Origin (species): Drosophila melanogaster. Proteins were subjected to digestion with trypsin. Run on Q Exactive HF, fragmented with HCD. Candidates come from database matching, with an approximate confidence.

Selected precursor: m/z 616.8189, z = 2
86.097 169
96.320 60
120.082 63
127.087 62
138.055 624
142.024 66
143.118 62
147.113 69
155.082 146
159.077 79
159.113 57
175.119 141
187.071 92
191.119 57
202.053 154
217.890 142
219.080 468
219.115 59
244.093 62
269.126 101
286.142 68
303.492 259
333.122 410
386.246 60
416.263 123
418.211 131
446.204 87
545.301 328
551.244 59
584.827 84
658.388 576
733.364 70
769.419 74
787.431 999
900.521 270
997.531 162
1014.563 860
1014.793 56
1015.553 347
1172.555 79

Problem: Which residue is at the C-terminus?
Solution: Arginine (R).

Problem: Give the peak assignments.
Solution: [(787.431, "y6"), (1014.563, "y8"), (658.388, "y5"), (219.080, "b2"), (333.122, "b3"), (545.301, "y4"), (900.521, "y7"), (86.097, "Imm-L/I"), (997.531, "y8-NH3"), (155.082, "b2-CH4SO"), (175.119, "y1"), (418.211, "a4"), (416.263, "y3"), (269.126, "b3-CH4SO"), (446.204, "b4"), (769.419, "y6-H2O")]

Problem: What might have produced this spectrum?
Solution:
1) AM[Oxidation]NLEIEQLR (secure)

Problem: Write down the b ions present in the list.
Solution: b2, b3 and b4.

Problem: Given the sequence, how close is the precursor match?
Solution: +0.1 ppm, based on a calculated m/z of 616.8188.

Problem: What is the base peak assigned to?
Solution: m/z: 787.431 | Ion: y6 | Description: the last 6 residues (EIEQLR), charge 1+

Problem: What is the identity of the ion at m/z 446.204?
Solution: Assignment for m/z 446.204: b4, i.e. the first 4 residues (AMNL), charge 1+.